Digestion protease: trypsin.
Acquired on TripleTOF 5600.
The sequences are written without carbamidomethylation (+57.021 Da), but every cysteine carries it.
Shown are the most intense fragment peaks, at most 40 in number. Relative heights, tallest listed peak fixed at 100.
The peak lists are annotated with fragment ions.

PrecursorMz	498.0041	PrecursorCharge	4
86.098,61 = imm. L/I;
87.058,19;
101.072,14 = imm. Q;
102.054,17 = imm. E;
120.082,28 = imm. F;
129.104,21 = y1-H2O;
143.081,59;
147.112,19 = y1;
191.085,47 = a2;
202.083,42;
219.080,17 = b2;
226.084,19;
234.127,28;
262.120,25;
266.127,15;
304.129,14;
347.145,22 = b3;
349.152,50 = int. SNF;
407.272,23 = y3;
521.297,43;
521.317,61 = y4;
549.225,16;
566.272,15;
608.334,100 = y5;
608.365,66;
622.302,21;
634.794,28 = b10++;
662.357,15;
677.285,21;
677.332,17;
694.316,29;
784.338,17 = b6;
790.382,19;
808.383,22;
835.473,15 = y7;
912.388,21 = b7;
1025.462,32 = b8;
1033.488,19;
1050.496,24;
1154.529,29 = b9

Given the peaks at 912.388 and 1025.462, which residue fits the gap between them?
The interval measures 113.074 and matches leucine or isoleucine (L/I), residue mass 113.084.

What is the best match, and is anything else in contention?
- SMQNWHQLENLSNFIK 0.99

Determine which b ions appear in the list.
b2, b3, b6, b7, b8, b9 and b10.